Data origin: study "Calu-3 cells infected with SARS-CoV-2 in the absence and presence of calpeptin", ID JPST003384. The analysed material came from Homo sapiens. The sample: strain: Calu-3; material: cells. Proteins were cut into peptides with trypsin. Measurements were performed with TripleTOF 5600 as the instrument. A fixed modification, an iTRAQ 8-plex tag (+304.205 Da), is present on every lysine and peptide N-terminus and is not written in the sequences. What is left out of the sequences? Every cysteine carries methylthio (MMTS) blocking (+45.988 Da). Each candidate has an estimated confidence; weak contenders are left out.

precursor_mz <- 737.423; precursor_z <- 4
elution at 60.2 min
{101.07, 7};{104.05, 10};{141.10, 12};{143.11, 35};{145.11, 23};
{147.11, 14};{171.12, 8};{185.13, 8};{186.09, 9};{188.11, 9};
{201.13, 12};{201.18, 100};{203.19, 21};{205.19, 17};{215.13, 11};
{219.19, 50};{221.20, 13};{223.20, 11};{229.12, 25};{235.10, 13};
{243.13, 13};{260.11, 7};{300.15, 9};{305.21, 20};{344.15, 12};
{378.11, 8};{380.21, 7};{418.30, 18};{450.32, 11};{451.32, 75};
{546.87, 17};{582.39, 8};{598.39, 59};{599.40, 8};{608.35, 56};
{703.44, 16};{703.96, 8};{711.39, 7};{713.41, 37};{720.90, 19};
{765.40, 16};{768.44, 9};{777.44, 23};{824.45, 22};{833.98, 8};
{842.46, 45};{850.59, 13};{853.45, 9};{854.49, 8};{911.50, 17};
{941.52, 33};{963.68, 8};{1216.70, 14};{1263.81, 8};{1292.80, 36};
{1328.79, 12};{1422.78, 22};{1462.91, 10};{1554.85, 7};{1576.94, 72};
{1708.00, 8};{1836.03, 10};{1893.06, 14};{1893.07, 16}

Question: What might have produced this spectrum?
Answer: LKLEAELGNMQGLVEDFK
Confidence: 99%

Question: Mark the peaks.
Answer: 101.07 imm. Q, 104.05 imm. M, 186.09 int(QG), 243.13 int(LE), 260.11 int(MQ), 300.15 int(ELG), 305.21 tag ion, 344.15 int(VED), 418.30 b1, 451.32 y1, 546.87 b4++, 582.39 b5++, 598.39 y2, 703.44 b7++, 713.41 y3, 824.45 y4-H2O, 842.46 y4, 850.59 b2, 854.49 b10++, 941.52 y5, 963.68 b3, 1292.80 b6, 1462.91 b8, 1576.94 b9, 1708.00 b10, 1836.03 b11, 1893.07 b12

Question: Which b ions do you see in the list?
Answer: b1, b2, b3, b4, b5, b6, b7, b8, b9, b10, b11 and b12.

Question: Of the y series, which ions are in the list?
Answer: y1, y2, y3, y4 and y5.